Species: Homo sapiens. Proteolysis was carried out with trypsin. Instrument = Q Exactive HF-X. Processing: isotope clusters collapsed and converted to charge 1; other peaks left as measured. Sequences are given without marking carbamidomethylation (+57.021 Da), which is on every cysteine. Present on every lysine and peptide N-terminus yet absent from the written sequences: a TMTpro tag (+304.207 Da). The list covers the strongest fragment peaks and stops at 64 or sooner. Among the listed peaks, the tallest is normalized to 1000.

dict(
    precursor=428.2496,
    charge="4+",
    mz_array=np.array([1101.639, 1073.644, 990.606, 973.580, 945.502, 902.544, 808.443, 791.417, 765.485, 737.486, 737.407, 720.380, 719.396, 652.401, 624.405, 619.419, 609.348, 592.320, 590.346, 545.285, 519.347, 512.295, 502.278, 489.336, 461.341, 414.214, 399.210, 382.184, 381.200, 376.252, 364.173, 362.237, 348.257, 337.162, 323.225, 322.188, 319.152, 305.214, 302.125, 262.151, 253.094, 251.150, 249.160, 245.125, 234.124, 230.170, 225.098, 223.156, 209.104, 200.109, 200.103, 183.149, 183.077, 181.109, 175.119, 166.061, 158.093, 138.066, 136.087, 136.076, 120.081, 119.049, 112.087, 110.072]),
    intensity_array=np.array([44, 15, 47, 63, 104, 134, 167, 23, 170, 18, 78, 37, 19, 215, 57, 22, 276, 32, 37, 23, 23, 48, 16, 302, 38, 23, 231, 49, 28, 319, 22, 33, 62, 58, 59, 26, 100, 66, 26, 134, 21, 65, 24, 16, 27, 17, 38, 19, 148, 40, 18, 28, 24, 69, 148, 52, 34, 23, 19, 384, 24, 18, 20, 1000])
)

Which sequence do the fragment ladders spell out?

At charge 4+, a precursor m/z of 428.2496 gives a neutral mass of 1708.969 Da.

Series: y; read from: C-terminus; start: water plus a proton (19.018):
y1 175.119: +156.101 = R
y2 262.151: +87.032 = S
y3 399.210: +137.059 = H
y4 512.295: +113.085 = L/I
y5 609.348: +97.053 = P
y6 737.407: +128.059 = Q
y7 808.443: +71.036 = A
y8 945.502: +137.059 = H
Taking the last y ion from MH+ leaves 764.47 = an unread stretch

b series | from N-terminus | start H+ (1.007):
b1 376.252: +375.245 = A with the terminal +304.21
b2 489.336: +113.084 = L/I
b3 652.401: +163.065 = Y
b4 765.485: +113.084 = L/I
b5 902.544: +137.059 = H
b6 973.580: +71.036 = A
b7 1101.639: +128.059 = Q

Match: ALYIHAQPLHSR, calculated mass 1708.970 Da. Telling L from I takes more than these masses.

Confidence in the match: 99%
Marked peaks: imm(H) = 110.072 | imm(R-NH3) = 112.087 | imm(Y) = 136.076 | y1-NH3 = 158.093 | y1 = 175.119 | internal HA-CO = 181.109 | internal AQ = 200.103 | y3(2+) = 200.109 | internal HA = 209.104 | internal IH-CO = 223.156 | internal HS = 225.098 | y2-NH3 = 245.125 | internal IH = 251.150 | y2 = 262.151 | tag ion = 305.214 | internal IHA = 322.188 | internal HAQ = 337.162 | a1 = 348.257 | b1 = 376.252 | y3-H2O = 381.200 | y3-NH3 = 382.184 | y3 = 399.210 | internal YIH = 414.214 | a2 = 461.341 | b2 = 489.336 | y4 = 512.295 | y5-NH3 = 592.320 | y5 = 609.348 | a3 = 624.405 | b3 = 652.401 | y6-H2O = 719.396 | y6-NH3 = 720.380 | y6 = 737.407 | a4 = 737.486 | b4 = 765.485 | y7-NH3 = 791.417 | y7 = 808.443 | b5 = 902.544 | y8 = 945.502 | b6 = 973.580 | a7 = 1073.644 | b7 = 1101.639